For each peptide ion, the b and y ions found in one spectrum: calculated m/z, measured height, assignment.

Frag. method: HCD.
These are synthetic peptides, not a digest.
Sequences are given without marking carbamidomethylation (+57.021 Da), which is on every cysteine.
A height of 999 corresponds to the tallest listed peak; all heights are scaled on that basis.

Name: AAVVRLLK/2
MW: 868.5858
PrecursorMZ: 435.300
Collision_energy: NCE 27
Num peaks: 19
143.081 500 b2
147.113 490 y1
242.150 200 b3
249.163 30 b5²⁺
260.197 90 y2
305.705 60 b6²⁺
314.729 30 y5²⁺
341.218 10 b4
362.247 10 b7²⁺
364.263 999 y6²⁺
373.281 40 y3
399.782 779 y7²⁺
497.319 100 b5
529.382 170 y4
610.404 200 b6
628.450 569 y5
723.488 390 b7
727.519 589 y6
798.556 100 y7

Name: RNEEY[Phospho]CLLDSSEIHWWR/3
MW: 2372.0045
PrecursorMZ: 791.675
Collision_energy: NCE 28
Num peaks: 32
175.119 260 y1
271.151 70 b2
342.672 380 y4²⁺
361.198 380 y2
399.214 210 y5²⁺
400.194 50 b3
466.652 80 b6²⁺
507.251 90 y7²⁺
523.194 180 b7²⁺
529.237 90 b4
547.278 719 y3
550.767 549 y8²⁺
579.736 200 b8²⁺
608.281 180 y9²⁺
637.250 90 b9²⁺
664.823 220 y10²⁺
680.766 70 b10²⁺
684.336 779 y4
772.266 400 b5
797.421 300 y5
913.874 250 b14²⁺
926.463 380 y6
932.297 799 b6
1006.914 100 b15²⁺
1013.495 340 y7
1045.381 999 b7
1100.527 490 y8
1158.465 290 b8
1215.554 969 y9
1328.638 210 y10
1576.599 90 b12
1689.683 190 b13

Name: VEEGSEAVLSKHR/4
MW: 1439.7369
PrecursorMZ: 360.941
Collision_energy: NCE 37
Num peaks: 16
156.593 20 y2²⁺
175.119 480 y1
220.640 40 y3²⁺
229.118 260 b2
264.156 150 y4²⁺
312.178 380 y2
320.698 230 y5²⁺
358.161 40 b3
370.232 70 y6²⁺
405.751 30 y7²⁺
415.182 30 b4
440.273 240 y3
527.305 999 y4
640.389 589 y5
739.457 60 y6
810.494 20 y7

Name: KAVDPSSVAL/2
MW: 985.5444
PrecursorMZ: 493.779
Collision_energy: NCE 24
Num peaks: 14
132.102 470 y1
203.139 709 y2
299.208 50 b3
302.207 30 y3
343.179 20 b7²⁺
392.714 210 b8²⁺
414.235 150 b4
428.232 410 b9²⁺
573.324 50 y6
598.320 30 b6
685.352 270 b7
688.351 20 y7
784.420 999 b8
855.457 639 b9